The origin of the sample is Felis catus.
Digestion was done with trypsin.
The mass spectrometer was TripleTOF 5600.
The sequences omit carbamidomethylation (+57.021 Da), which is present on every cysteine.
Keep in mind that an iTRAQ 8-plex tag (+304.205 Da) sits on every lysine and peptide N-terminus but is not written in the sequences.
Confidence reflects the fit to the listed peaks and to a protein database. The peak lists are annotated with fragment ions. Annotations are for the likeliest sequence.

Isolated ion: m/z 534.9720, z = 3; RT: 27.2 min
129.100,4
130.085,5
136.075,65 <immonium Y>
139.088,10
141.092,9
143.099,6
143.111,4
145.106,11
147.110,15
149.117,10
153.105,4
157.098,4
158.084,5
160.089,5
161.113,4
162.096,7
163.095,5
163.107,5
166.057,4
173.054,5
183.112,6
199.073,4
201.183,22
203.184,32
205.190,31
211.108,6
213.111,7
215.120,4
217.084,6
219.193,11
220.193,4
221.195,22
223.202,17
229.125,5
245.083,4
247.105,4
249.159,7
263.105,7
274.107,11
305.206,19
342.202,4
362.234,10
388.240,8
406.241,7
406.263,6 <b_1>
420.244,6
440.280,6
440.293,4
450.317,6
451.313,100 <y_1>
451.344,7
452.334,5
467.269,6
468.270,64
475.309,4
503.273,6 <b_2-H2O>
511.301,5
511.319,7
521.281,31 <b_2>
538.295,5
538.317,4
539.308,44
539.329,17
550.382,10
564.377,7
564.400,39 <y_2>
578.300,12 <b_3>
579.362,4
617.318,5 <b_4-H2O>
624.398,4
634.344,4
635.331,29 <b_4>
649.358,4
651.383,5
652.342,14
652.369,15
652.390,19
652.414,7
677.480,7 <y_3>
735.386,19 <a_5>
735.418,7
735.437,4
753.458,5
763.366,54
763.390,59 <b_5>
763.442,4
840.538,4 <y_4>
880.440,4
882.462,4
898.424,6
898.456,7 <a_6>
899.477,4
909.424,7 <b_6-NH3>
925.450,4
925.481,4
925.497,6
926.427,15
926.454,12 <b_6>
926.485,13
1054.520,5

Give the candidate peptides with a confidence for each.
TDGGQYILK
Certainty: 90%
Other contenders: none found

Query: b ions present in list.
b1, b2, b3, b4, b5 and b6.